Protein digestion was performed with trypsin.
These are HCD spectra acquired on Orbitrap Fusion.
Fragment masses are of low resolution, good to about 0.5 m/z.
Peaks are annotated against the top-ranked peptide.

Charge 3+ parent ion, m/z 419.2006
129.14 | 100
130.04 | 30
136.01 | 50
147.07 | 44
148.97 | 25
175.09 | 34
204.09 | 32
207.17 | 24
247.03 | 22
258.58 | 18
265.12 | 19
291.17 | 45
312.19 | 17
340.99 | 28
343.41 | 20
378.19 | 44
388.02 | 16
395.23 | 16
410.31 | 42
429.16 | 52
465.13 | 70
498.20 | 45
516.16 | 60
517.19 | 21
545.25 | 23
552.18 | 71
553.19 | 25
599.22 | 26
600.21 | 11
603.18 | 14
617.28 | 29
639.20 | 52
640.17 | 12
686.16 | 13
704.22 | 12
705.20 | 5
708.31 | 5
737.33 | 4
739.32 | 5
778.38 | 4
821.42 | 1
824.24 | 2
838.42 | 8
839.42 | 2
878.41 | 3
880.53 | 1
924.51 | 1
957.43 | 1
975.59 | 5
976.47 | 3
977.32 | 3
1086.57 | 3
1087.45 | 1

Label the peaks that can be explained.
y1-H2O = 129.14; b2^2 = 136.01; y1 = 147.07; y2 = 204.09; b5^2 = 258.58; y3 = 291.17; y4 = 378.19; b4 = 429.16; y5 = 465.13; b5-H2O = 498.20; b5 = 516.16; b5+i = 517.19; y6 = 552.18; y6+i = 553.19; b6-H2O = 599.22; b6-H2O+i = 600.21; b6 = 617.28; y7 = 639.20; y7+i = 640.17; b7 = 704.22; b7+i = 705.20; b9 = 878.41

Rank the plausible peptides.
NRTGSTSSSSSGK
Reliability: secure, 99%
Alternative assignments: -

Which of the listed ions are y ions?
y1, y2, y3, y4, y5, y6 and y7.

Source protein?
Echinoderm microtubule-associated protein-like 1 (Eml1, Q05BC3), residues 155 to 167.

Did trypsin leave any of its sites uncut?
The enzyme failed to cut after R2, giving a count of 1.